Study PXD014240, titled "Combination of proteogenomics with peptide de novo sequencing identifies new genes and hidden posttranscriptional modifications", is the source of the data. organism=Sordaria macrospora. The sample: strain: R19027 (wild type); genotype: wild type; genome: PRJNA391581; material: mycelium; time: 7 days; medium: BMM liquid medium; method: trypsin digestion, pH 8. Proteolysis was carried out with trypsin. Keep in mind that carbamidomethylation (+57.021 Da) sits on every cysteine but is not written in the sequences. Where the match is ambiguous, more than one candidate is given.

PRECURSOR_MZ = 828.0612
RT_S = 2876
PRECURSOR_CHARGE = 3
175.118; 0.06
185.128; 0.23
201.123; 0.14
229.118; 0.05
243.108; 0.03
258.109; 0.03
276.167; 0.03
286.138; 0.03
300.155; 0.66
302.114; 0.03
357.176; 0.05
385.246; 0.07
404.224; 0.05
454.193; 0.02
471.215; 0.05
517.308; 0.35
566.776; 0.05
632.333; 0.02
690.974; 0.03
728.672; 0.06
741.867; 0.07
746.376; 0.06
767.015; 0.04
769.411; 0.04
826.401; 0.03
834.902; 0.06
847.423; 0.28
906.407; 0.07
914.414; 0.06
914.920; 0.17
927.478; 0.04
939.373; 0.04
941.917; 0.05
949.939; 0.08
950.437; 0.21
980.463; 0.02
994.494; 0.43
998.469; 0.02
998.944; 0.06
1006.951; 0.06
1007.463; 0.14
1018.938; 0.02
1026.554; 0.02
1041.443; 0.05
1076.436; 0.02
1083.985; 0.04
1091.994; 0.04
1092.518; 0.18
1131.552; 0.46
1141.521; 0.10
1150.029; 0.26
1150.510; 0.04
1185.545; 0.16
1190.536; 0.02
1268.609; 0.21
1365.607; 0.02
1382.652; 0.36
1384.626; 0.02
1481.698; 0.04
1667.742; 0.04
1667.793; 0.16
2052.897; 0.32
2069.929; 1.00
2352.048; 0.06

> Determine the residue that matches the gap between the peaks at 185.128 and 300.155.
Gap: 115.027 | Match: aspartate (D) | Residue mass: 115.027

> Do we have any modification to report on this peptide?
No.

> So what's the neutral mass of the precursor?
2481.162 Da, obtained as 3 × (m/z − 1.00728).

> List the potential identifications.
IADLGNACWVNHHFTNDIQTR
Confidence: 99%

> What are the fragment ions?
y1 (175.118), y2 (276.167), y3 (404.224), y4 (517.308), y5 (632.333), y6 (746.376), y7 (847.423), y8 (994.494), y9 (1131.552), y10 (1268.609), y11 (1382.652), y13 (1667.793), y14^2+ (914.414), y15^2+ (949.939), y16^2+ (1006.951), y17 (2069.929), b2 (185.128), b3 (300.155), y17-17 (2052.897), y20-17 (2352.048), internal DL-28 (201.123), internal DL (229.118), internal GNA (243.108), internal DLG (286.138), internal DIQ (357.176), internal NDIQ (471.215)